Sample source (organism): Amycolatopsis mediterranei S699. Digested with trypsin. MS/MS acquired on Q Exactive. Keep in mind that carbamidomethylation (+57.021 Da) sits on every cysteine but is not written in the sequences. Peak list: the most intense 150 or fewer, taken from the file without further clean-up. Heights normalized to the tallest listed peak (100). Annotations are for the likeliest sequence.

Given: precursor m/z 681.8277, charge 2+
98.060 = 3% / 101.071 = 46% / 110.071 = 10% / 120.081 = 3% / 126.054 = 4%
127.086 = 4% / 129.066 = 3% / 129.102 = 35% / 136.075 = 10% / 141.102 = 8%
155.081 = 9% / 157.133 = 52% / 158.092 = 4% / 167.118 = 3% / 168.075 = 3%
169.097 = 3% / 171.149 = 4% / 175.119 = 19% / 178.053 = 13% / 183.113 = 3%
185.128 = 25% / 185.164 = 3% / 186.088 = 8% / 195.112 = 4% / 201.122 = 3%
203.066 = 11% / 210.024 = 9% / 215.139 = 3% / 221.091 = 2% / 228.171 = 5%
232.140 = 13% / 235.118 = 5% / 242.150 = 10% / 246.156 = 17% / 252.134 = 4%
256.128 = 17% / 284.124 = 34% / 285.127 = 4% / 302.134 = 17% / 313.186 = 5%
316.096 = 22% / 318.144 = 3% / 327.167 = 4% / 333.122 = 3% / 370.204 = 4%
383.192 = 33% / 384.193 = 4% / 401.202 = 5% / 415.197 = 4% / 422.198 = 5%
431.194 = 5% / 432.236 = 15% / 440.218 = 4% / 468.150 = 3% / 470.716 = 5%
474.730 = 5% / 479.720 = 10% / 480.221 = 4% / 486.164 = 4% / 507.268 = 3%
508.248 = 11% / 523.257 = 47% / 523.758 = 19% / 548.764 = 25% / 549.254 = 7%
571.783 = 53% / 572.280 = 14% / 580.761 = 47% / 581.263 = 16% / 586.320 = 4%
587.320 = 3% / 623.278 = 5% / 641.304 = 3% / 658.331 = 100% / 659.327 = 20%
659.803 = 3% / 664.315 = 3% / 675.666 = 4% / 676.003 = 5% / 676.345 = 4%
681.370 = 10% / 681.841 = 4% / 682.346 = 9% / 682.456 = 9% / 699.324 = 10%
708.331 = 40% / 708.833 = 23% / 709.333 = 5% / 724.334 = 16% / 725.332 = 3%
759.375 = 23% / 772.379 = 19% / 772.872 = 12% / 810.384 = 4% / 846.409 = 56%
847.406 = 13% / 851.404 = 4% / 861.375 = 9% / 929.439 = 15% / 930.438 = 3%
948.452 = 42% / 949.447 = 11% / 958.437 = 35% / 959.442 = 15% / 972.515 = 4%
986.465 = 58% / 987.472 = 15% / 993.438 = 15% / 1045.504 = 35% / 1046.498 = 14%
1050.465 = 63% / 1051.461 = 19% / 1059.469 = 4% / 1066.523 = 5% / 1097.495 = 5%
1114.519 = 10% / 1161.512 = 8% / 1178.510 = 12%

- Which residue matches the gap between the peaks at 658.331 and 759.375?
  Observed difference: 101.044. Matching residue: threonine (T). Residue mass: 101.048.

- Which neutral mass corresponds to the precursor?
  The expression (m/z − 1.00728) × 2 evaluates to 1361.641 Da.

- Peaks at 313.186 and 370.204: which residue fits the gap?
  It works out to 57.018, which fits glycine (G) (residue mass 57.021).

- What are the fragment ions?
  175.12 (y1 +R); 246.16 (y2 +A); 432.24 (y3 +W); 658.33 (y5 +PE); 759.38 (y6 +T); 846.41 (y7 +S); 993.44 (y8 +M[+15.9949]); 1050.47 (y9 +G); 1178.51 (y10 +Q); 185.13 (b2 +AL); 313.19 (b3 +Q); 370.20 (b4 +G); 158.09 (y1-NH3); 641.30 (y5-NH3); 415.20 (y7-NH3++); 929.44 (y8-CH4SO); 986.47 (y9-CH4SO); 1114.52 (y10-CH4SO); 1161.51 (y10-NH3); 580.76 (y10-H2O++); 167.12 (b2-H2O); 157.13 (a2); 333.12 (internal QGM[+15.9949]); 101.07 (Imm-Q); 581.26 (y10-H2O++ M+1); 847.41 (y7 M+1); 930.44 (y8-CH4SO M+1); 987.47 (y9-CH4SO M+1); 1051.46 (y9 M+1)

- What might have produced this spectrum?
  ALQGM[+15.9949]STPEWAR
P(correct): 99%
Next best: -

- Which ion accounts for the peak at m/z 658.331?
  m/z 658.331 represents y5, namely the last 5 residues (PEWAR), charge 1+.

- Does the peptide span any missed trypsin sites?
  No missed sites.

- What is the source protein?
  HAD family hydrolase (RAM_47595, A0A9R0UG05), residues 41 to 52.